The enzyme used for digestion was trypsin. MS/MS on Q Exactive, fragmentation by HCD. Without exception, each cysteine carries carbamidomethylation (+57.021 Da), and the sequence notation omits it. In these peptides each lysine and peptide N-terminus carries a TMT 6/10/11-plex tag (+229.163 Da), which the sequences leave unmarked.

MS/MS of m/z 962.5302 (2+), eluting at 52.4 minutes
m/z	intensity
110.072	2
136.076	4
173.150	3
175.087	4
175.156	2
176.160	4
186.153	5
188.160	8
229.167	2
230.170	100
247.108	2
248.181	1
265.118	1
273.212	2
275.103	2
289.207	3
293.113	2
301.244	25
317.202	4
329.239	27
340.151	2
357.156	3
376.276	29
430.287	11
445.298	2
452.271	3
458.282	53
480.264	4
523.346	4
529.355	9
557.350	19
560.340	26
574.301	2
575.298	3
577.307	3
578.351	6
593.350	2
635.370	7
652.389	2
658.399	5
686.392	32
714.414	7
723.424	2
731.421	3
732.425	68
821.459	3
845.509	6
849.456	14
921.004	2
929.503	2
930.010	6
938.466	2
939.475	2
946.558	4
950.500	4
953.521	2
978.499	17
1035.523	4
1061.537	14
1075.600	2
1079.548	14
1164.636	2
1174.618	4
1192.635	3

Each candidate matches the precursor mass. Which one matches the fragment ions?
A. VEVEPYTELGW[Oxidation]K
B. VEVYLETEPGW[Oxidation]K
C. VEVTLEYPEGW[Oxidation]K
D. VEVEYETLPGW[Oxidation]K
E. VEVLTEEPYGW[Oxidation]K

Final answer: D, VEVEYETLPGW[Oxidation]K.

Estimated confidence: 90%
Matched peaks: 136.076 imm. Y; 230.170 tag ion; 265.118 int(EY-CO); 275.103 int(EY-H2O); 293.113 int(EY); 301.244 a(1)+; 329.239 b(1)+; 357.156 int(PGW[Oxidation]); 376.276 y(1)+; 430.287 a(2)+; 458.282 b(2)+; 529.355 a(3)+; 557.350 b(3)+; 560.340 y(2)-H2O+; 578.351 y(2)+; 635.370 y(3)+; 658.399 a(4)+; 686.392 b(4)+; 714.414 y(4)-H2O+; 732.425 y(4)+; 821.459 a(5)+; 845.509 y(5)+; 849.456 b(5)+; 946.558 y(6)+; 950.500 a(6)+; 953.521 prec-H2O++; 978.499 b(6)+; 1061.537 b(7)-H2O+; 1075.600 y(7)+; 1079.548 b(7)+; 1164.636 a(8)+; 1174.618 b(8)-H2O+; 1192.635 b(8)+